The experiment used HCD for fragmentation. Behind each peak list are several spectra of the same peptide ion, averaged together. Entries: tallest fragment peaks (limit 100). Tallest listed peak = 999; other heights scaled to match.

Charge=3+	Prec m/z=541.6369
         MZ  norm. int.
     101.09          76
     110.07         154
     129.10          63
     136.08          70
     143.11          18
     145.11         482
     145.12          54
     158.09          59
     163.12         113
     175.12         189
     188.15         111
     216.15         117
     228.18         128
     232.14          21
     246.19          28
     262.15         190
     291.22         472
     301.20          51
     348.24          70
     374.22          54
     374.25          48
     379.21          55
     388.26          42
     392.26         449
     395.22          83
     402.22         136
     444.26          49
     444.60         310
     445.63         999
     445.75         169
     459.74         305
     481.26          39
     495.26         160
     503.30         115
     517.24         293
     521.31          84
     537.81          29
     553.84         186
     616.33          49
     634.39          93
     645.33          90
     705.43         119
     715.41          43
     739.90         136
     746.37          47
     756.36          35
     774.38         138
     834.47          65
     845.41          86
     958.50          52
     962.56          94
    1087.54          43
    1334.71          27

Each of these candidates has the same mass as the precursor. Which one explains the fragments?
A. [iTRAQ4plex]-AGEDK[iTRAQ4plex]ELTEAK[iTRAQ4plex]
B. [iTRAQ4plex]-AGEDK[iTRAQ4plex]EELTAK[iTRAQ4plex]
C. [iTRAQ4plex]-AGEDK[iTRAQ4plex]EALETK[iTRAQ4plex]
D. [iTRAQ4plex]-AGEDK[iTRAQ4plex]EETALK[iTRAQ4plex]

C; [iTRAQ4plex]-AGEDK[iTRAQ4plex]EALETK[iTRAQ4plex].

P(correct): 0.99
Fragment ions:
145.11 cleaved tag
188.15 a1
216.15 b1
291.22 y1
374.22 a3
374.25 y2-H2O
392.26 y2
395.22 b5^2
459.74 b6^2
495.26 b7^2
503.30 y3-H2O
517.24 b4
521.31 y3
553.84 y7^2
616.33 b9^2
634.39 y4
705.43 y5
834.47 y6